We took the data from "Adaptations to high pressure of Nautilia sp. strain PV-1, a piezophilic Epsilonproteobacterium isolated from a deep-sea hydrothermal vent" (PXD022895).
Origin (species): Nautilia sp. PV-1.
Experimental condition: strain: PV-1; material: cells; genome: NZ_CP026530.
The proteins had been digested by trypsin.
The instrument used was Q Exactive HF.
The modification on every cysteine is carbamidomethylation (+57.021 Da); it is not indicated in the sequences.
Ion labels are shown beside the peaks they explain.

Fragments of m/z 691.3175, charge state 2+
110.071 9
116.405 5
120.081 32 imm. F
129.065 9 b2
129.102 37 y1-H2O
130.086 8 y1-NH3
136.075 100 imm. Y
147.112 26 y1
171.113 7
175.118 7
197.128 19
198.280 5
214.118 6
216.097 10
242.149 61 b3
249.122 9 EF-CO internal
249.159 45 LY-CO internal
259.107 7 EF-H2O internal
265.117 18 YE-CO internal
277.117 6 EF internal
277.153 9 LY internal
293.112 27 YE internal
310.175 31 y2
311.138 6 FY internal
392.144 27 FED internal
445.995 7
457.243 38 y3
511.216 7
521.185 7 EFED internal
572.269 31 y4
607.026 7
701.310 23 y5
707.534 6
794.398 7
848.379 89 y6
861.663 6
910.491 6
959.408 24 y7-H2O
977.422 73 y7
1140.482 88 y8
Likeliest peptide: GALYEFEDFYK
Estimated confidence: secure, 99%
Modified residues: none; Elemental formula: C67H88N12O20; Calculated mass: 1380.6238 Da; Error: -2.4 ppm; Matched intensity: 88%; Backbone bonds with an ion: 9 of 10; Source protein: Bifunctional purine biosynthesis protein PurH (purH, B9L973); Order taken from the database: G1-A2